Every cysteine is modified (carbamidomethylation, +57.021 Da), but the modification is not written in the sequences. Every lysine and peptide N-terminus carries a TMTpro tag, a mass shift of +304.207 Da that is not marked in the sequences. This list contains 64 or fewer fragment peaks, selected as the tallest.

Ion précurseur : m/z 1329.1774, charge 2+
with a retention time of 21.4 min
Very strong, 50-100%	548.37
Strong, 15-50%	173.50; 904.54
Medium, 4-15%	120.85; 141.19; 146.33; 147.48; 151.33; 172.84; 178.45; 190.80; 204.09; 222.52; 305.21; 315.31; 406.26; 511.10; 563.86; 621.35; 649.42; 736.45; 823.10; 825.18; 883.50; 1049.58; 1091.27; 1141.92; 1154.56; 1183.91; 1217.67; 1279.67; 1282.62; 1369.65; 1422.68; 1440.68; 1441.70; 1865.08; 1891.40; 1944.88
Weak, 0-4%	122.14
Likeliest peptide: TSQGSSSNTQSAPSEPASTPK
Assignment confidence: 0.99
Mods: only the fixed ones
Monoisotopic mass: 2656.3437 Da
Precursor mass error: -1.3 ppm
Source protein: Zinc finger, MYND-type containing 8 (Zmynd8, A0A8I5XZV4)
Neutral mass: 2656.340 Da
Order taken from the database: S2-Q3, G4-T9, P13-E15, P16-A17, P20-K21
Assignments: 548.37 -> y2, 649.42 -> y3, 736.45 -> y4, 904.54 -> y6, 1217.67 -> y9, 406.26 -> b1, 621.35 -> b3, 1154.56 -> b9, 1282.62 -> b10, 1369.65 -> b11, 1440.68 -> b12, 1422.68 -> b12-H2O, 305.21 -> tag ion

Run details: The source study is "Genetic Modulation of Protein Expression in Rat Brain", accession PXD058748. The sample originates from Rattus norvegicus. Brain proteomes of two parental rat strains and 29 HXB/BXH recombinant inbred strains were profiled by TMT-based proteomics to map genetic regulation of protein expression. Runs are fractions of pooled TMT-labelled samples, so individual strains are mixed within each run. Sample details: material: whole brain. The protease used was trypsin. Acquisition: HCD on Orbitrap Fusion.